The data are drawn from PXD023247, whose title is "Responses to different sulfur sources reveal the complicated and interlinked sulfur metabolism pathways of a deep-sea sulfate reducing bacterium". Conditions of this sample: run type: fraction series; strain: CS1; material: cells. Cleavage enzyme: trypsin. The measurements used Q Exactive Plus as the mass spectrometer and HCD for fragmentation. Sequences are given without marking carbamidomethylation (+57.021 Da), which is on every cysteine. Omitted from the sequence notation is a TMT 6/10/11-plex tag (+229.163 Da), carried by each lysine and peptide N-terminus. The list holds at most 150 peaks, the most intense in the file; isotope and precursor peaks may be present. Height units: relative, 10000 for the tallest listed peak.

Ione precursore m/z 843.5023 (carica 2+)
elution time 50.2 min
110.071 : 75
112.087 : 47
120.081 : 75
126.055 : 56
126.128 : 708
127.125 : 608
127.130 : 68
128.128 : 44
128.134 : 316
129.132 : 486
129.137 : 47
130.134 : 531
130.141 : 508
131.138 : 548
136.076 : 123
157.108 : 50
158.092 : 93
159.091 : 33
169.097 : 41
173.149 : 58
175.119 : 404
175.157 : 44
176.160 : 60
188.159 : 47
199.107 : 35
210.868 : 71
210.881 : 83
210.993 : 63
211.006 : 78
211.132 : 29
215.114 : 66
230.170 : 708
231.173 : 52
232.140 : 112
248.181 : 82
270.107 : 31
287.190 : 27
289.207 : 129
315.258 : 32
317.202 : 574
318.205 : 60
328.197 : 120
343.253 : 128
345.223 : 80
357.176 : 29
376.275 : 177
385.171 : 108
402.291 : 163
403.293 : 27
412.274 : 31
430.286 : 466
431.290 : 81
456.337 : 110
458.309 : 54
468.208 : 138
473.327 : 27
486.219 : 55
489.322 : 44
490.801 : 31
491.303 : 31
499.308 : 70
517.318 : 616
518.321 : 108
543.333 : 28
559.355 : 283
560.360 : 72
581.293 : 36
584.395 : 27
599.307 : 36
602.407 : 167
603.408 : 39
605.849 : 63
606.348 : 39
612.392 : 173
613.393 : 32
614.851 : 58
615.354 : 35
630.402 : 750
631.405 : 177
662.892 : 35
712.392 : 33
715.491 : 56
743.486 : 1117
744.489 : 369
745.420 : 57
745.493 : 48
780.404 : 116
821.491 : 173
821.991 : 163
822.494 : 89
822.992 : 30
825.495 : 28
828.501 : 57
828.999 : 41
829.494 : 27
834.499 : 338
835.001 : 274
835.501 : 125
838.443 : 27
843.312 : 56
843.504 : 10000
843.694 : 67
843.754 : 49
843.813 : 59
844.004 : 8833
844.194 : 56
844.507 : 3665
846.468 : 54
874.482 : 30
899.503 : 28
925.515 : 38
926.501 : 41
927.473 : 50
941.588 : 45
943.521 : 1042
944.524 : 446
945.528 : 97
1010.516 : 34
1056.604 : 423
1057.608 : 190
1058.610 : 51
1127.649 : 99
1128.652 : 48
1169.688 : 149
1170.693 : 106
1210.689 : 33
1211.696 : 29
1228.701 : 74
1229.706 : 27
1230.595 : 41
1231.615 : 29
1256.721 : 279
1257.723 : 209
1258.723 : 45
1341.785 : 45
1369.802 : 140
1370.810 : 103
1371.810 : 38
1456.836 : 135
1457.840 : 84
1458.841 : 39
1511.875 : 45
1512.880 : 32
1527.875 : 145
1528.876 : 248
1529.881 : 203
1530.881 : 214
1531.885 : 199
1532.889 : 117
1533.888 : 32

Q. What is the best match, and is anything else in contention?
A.
  SLSILPTGETILGR (confidence 99%)

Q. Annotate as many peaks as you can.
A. 175.119 [y1], 232.140 [y2], 345.223 [y3], 458.309 [y4], 559.355 [y5], 745.420 [y7], 846.468 [y8], 943.521 [y9], 1056.604 [y10], 1169.688 [y11], 1256.721 [y12], 1369.802 [y13], 317.202 [b1], 430.286 [b2], 517.318 [b3], 630.402 [b4], 743.486 [b5], 941.588 [b7], 1127.649 [b9], 1228.701 [b10], 1341.785 [b11], 1511.875 [b13], 157.108 [y1-H2O], 158.092 [y1-NH3], 215.114 [y2-NH3], 328.197 [y3-NH3], 925.515 [y9-H2O], 926.501 [y9-NH3], 412.274 [b2-H2O], 499.308 [b3-H2O], 612.392 [b4-H2O], 1210.689 [b10-H2O], 289.207 [a1], 402.291 [a2], 489.322 [a3], 602.407 [a4], 715.491 [a5], 834.499 [precursor-H2O++], 843.504 [precursor++], 199.107 [internal-PT], 385.171 [internal-PTGE], 486.219 [internal-PTGET], 599.307 [internal-PTGETI], 112.087 [immonium R-NH3], 230.170 [intact tag], 126.128 [reporter ion], 127.125 [reporter ion], 127.130 [reporter ion], 128.128 [reporter ion], 128.134 [reporter ion], 129.132 [reporter ion], 129.137 [reporter ion], 130.134 [reporter ion], 130.141 [reporter ion], 131.138 [reporter ion], 231.173 [intact tag M+1], 318.205 [b1 M+1], 403.293 [a2 M+1], 431.290 [b2 M+1], 518.321 [b3 M+1], 560.360 [y5 M+1], 603.408 [a4 M+1], 613.393 [b4-H2O M+1], 631.405 [b4 M+1], 744.489 [b5 M+1], 745.493 [b5 M+2], 835.001 [precursor-H2O++ M+1], 835.501 [precursor-H2O++ M+2], 944.524 [y9 M+1], 945.528 [y9 M+2], 1057.608 [y10 M+1], 1058.610 [y10 M+2], 1128.652 [b9 M+1], 1170.693 [y11 M+1], 1211.696 [b10-H2O M+1], 1229.706 [b10 M+1], 1257.723 [y12 M+1], 1258.723 [y12 M+2], 1370.810 [y13 M+1], 1371.810 [y13 M+2], 1512.880 [b13 M+1]

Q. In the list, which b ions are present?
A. b1, b2, b3, b4, b5, b7, b9, b10, b11 and b13.

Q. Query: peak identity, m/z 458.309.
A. The ion y4 accounts for m/z 458.309: the last 4 residues (ILGR), charge 1+.

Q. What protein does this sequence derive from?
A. Phosphocholine cytidylyltransferase family protein (E8L03_01310, A0ABX6NBB6), residues 21 to 34; it is shared, with other genes numbering 1.

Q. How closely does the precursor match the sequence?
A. From the calculated m/z, 843.5036, an error of -1.5 ppm follows.